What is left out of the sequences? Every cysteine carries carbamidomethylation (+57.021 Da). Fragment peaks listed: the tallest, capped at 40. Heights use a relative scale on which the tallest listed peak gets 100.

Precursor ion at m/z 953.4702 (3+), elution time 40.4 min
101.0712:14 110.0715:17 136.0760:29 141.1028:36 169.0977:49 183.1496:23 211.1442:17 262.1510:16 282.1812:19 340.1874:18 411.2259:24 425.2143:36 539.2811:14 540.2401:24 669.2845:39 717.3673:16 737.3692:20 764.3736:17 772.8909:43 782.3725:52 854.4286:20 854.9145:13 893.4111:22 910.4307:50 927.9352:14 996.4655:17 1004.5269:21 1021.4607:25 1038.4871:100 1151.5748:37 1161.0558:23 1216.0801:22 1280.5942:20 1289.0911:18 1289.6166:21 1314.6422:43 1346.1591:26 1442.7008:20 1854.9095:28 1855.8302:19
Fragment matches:
- 262.1510: y2 +SR
- 425.2143: y3 +Y
- 540.2401: y4 +D
- 669.2845: y5 +E
- 782.3725: y6 +L
- 910.4307: y7 +Q
- 1038.4871: y8 +Q
- 1151.5748: y9 +I
- 1314.6422: y10 +Y
- 1442.7008: y11 +Q
- 1854.9095: y15
- 927.9352: y15++
- 996.4655: y16++ +H
- 169.0977: b2 +AP
- 282.1812: b3 +I
- 411.2259: b4 +E
- 539.2811: b5 +Q
- 1004.5269: b9
- 772.8909: b14++
- 854.4286: b15++ +Y
- 893.4111: y7-NH3
- 1021.4607: y8-NH3
- 1216.0801: y20-NH3++
- 1280.5942: y21-NH3++
- 764.3736: b14-NH3++
- 141.1028: a2
- 183.1496: internal-PI-CO
- 211.1442: internal-PI
- 340.1874: internal-PIE
- 101.0712: immonium Q
- 110.0715: immonium H
- 136.0760: immonium Y
Proposed peptides:
1) APIEQLSQHPDSLQYIQQLEDYSR (0.99)
Modifications: none | Precursor error: +0.2 ppm | Intensity explained: 86% | Cleavages seen: 16 of 23 | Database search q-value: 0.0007 | Taxon: Periplaneta americana | Measured neutral mass: 2857.389 Da

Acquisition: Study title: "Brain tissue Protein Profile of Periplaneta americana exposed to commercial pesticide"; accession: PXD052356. The sample under study is from Periplaneta americana. Experimental condition: material: brain tissue; treatment: commercial pesticide (Laxman Rekha). Digest: trypsin. Instrument: Q Exactive (fragmentation by HCD).